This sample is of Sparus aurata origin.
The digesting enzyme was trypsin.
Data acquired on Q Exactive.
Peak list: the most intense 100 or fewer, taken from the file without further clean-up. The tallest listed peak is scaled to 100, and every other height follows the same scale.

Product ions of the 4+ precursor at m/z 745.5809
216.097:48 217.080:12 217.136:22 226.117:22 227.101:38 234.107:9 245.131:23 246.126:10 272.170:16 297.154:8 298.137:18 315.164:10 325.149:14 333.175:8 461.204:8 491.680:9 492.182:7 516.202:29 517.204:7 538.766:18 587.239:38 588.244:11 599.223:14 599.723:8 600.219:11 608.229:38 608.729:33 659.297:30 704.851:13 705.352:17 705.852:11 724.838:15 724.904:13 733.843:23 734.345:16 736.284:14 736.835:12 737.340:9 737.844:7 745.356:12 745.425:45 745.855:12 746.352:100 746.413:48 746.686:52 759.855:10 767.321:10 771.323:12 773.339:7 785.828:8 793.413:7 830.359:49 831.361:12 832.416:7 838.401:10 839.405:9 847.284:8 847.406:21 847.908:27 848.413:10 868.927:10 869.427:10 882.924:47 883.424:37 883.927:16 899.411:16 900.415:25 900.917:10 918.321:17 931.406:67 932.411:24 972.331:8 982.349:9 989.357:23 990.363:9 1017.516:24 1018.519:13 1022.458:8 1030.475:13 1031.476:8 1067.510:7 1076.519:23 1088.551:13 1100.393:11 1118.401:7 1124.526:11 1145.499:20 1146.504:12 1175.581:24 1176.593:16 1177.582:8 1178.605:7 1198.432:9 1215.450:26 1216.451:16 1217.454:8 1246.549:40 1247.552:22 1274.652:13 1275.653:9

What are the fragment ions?
y2 +TN 234.107
y7 847.284
y8 +A 918.321
y9 +A 989.357
y10 +E 1118.401
y11 +P 1215.450
y11²⁺ 608.229
b4 516.202
b5 +A 587.239
b7 +PS 771.323
b8 +K 899.411
b10 +PQ 1124.526
b14²⁺ 733.843
b17²⁺ +LGG 847.406
b18²⁺ +A 882.924
y2-H2O 216.097
y2-NH3 217.080
y5-H2O 599.223
y9-NH3 972.331
y10-H2O 1100.393
y11-NH3 1198.432
b14-H2O²⁺ 724.838
b17-H2O²⁺ 838.401
GAP internal 226.117
APE internal 298.137
SLGG internal 315.164
b4+i 517.204
b5+i 588.244
y11²⁺+i 608.729
b14²⁺+i 734.345
b17²⁺+i 847.908
b17²⁺+2i 848.413
b18²⁺+i 883.424
b18²⁺+2i 883.927
y9+i 990.363
y11+i 1216.451
y11+2i 1217.454

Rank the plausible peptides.
RDEDAPSKPQPSASLGGAPEAADDHMDTN
Confidence in the match: 99%

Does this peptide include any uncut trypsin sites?
1, after R1.

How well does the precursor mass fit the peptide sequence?
Against the calculated m/z of 745.5810, the error is -0.1 ppm.

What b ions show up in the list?
b4, b5, b7, b8, b10, b14, b17 and b18.

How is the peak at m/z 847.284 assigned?
The m/z 847.284 peak is y7, meaning the last 7 residues (DDHMDTN), charge 1+.